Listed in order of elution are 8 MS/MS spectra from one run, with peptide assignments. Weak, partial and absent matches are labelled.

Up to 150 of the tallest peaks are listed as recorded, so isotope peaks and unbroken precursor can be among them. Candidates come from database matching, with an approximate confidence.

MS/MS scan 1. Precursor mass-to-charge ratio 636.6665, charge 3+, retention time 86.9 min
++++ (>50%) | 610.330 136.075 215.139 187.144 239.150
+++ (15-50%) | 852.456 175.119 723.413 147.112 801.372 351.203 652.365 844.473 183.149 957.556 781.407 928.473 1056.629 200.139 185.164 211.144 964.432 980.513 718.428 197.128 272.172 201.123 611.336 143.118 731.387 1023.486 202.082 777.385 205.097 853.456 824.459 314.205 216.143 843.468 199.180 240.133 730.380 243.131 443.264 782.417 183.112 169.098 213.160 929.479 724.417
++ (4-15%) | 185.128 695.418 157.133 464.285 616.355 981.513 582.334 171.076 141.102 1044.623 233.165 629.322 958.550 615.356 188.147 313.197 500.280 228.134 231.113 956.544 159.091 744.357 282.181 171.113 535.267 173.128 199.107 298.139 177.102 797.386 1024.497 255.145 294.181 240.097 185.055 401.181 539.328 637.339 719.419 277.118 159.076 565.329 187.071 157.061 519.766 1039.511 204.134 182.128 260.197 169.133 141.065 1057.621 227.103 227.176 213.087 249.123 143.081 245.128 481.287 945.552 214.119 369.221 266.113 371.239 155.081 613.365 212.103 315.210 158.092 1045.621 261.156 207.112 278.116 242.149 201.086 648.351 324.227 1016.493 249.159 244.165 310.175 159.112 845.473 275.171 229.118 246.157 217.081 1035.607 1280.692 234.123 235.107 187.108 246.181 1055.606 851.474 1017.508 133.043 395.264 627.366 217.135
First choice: (+57.02)-VRPAELEQFESTIGFK
Reliability: likely
Peak identities: 610.33 [b5], 852.46 [b7], 723.41 [b6], 147.11 [y1], 351.20 [y3], 652.37 [y6], 781.41 [y7], 928.47 [y8], 980.51 [b8], 611.34 [b5 13C], 853.46 [b7 13C], 824.46 [a7], 782.42 [y7 13C], 929.48 [y8 13C], 724.42 [b6 13C], 695.42 [a6], 464.29 [y4], 981.51 [b8 13C], 582.33 [a5], 313.20 [b2], 298.14 [int(PAE)], 294.18 [y2], 565.33 [y5], 519.77 [y9-H2O²⁺], 1039.51 [y9-NH3], 481.29 [b4]

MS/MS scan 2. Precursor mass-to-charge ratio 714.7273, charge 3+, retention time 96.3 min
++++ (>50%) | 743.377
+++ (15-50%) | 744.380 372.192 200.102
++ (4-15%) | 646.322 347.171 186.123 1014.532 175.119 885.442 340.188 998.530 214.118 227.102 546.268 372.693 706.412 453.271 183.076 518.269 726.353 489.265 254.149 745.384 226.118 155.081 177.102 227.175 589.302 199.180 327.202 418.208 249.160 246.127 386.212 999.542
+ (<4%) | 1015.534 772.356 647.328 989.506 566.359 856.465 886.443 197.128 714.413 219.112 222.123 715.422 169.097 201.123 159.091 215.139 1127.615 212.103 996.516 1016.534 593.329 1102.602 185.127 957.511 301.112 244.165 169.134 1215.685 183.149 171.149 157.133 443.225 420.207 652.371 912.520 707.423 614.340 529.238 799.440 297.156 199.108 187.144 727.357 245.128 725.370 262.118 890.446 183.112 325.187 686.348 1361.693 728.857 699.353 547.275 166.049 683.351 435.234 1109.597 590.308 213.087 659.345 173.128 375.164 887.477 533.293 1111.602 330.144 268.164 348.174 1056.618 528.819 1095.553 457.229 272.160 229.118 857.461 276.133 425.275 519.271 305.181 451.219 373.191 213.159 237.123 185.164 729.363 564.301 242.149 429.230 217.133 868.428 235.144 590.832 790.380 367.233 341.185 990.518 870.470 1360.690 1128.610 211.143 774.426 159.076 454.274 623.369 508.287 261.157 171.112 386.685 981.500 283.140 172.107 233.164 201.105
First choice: no confident match

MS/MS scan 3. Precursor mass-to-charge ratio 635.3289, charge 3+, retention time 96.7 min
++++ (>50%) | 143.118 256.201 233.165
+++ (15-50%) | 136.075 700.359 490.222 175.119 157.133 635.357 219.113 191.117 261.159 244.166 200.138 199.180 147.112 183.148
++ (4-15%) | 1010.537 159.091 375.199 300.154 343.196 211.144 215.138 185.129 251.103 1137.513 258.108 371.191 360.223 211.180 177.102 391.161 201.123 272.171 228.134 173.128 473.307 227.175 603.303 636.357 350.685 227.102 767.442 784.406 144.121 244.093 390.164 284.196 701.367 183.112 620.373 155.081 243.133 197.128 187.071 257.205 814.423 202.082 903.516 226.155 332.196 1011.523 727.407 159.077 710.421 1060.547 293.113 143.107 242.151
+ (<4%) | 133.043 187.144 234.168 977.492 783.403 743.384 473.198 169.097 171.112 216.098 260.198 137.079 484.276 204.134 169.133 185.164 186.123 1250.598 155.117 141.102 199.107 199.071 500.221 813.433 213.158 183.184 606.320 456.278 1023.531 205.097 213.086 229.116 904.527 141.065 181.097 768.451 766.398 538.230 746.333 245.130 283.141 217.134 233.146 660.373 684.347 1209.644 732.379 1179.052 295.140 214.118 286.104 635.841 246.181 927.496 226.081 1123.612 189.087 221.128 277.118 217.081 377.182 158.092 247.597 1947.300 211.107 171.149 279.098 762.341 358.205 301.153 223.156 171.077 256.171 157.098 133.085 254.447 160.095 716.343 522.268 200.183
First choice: (+57.02)-LILADALC(+57.02)YAHTFNPK
Reliability: likely
Peak identities: 143.12 [a1], 256.20 [a2], 136.08 [Imm-Y], 700.36 [b12²⁺], 244.17 [y2], 147.11 [y1], 300.15 [int(LAD)], 1137.51 [y9], 258.11 [int(ADA)], 371.19 [int(LADA)], 144.12 [a1 13C], 284.20 [b2], 257.21 [a2 13C], 814.42 [y7], 226.16 [y2-H2O], 133.04 [Imm-C(cam)], 977.49 [y8], 743.38 [y6], 171.11 [b1], 137.08 [Imm-Y 13C], 1250.60 [y10], 606.32 [y5], 927.50 [b8], 358.21 [y3]

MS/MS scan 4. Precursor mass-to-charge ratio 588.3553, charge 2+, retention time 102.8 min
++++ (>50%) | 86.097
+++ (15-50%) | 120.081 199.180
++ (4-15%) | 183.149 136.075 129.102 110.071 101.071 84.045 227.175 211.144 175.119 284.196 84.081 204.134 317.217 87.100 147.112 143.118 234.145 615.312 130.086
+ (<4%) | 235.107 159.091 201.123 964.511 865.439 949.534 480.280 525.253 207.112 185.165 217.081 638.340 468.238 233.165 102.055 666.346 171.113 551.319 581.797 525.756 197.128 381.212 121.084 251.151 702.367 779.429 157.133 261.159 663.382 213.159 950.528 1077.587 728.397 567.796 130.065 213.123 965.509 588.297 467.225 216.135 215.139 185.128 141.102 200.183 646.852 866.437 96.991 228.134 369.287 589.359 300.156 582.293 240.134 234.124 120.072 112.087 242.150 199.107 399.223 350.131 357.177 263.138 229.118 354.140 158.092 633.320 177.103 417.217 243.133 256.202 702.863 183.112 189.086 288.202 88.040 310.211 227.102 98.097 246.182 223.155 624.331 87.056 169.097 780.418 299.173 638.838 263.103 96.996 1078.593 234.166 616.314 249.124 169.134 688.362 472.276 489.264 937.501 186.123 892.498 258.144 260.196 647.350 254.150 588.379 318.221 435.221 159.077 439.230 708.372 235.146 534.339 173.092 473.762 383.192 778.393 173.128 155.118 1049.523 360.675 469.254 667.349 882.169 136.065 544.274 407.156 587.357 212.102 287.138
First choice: unknown

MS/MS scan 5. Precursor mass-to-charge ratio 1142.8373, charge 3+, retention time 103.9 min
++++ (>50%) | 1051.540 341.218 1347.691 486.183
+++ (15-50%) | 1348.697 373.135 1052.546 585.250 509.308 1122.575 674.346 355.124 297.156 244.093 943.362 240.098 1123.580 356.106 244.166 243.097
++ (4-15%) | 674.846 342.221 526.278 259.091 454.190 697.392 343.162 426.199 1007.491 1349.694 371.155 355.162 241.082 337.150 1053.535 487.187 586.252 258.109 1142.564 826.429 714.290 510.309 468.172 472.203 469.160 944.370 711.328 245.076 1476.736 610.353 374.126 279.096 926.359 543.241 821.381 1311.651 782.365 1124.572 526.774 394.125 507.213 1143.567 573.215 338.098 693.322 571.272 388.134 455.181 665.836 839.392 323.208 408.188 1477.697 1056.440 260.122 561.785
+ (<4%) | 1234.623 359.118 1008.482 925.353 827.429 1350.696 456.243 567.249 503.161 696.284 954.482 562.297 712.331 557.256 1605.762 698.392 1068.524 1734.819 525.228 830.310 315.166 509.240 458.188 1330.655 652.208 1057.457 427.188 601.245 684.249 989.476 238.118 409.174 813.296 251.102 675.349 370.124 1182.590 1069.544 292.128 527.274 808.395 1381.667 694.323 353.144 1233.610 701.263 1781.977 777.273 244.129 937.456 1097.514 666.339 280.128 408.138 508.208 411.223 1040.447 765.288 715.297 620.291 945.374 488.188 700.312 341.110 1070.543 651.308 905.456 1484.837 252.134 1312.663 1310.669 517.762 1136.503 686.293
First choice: not identified

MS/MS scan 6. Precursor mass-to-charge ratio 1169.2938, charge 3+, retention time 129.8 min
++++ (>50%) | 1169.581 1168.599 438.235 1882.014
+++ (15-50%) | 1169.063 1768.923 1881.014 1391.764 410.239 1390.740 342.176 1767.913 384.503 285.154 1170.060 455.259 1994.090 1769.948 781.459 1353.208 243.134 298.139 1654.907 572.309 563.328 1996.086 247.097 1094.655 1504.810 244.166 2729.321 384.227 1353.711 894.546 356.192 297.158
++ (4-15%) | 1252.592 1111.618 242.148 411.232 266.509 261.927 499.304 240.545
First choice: AVGNIVTGDDIQTQVILN(+0.98)C(+57.02)SALQSLLHLLSSPK
Reliability: toss-up
Lower-ranked matches: AVGNIVTGDDIQTQVILNC(+57.02)SALQ(+0.98)SLLHLLSSPK, long shot
These differ only in where the modification sits.
Peak identities for the leading candidate: 438.24 [b5-NH3], 1882.01 [y17], 1768.92 [y16], 342.18 [b4], 285.15 [int(GNI)], 455.26 [b5], 781.46 [y7], 1094.66 [y10], 244.17 [y2], 384.23 [int(VGNI)], 894.55 [y8], 1111.62 [y20²⁺]

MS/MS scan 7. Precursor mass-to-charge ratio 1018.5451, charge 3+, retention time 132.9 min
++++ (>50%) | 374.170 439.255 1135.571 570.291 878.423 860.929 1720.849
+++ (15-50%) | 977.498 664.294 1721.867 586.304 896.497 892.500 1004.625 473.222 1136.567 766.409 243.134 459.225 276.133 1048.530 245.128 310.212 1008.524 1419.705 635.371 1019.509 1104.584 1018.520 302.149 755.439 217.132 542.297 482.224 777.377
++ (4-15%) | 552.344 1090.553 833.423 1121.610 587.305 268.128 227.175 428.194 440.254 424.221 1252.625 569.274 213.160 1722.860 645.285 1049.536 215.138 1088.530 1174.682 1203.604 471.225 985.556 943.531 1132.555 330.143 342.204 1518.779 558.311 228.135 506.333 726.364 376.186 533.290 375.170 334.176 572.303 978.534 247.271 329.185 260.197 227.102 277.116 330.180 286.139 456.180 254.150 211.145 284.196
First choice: VLPFEPVPVIEIPGFGNLSAVTIC(+57.02)DELK
Reliability: very likely
Explained intensity: 48%; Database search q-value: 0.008
Peak identities: 374.17 [int(PFE)], 439.26 [int(PVIE)], 1135.57 [y10], 570.29 [int(PFEPV)], 878.42 [y7], 860.93 [y16²⁺], 1720.85 [y16], 977.50 [y8], 664.29 [y5], 1721.87 [y16 13C], 1136.57 [y10 13C], 1048.53 [y9], 310.21 [b3], 1419.71 [y13], 635.37 [int(PVPVIE)], 302.15 [int(PGF)], 777.38 [y6], 440.25 [int(PVIE) 13C], 213.16 [b2], 1722.86 [y16 13C2], 1049.54 [y9 13C], 471.23 [int(PFEP)], 506.33 [int(PVPVI)], 375.17 [int(TIC(+57.02))], 260.20 [y2]

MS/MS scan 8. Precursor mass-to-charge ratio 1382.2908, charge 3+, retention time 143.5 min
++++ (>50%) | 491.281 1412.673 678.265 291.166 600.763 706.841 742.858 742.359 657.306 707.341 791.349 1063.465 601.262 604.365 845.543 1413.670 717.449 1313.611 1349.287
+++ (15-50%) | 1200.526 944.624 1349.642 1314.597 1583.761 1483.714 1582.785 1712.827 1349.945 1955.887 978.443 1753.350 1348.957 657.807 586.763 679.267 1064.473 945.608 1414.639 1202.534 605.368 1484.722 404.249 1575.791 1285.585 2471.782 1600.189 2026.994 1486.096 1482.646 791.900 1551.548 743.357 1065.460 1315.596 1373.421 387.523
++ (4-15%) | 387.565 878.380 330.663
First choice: PATRKPMRYGHTEGHTEVC(+57.02)FDDSGSFIVTC(+57.02)GSDGDVR selected as M+3
Reliability: toss-up
Peak identities: 1412.67 [y13], 706.84 [y13²⁺], 707.34 [y13²⁺ 13C], 1413.67 [y13 13C], 1582.79 [b14], 1482.65 [b26²⁺], 791.90 [b14²⁺], 1065.46 [y10]

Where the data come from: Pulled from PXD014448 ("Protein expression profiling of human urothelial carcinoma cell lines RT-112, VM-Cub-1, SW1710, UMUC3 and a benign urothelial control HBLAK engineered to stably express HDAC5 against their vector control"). Origin (species): Homo sapiens. The study examines how stable lentiviral overexpression of HDAC5 changes the proteome of four urothelial carcinoma cell lines (RT112, VM-Cub-1, SW1710, UM-UC-3), each compared with its vector-only control. A benign immortalized urothelial cell line (HBLAK) with vector only was included as a non-cancerous reference. The proteins underwent trypsin digestion. For these measurements the instrument was Q Exactive and fragmentation was done by HCD.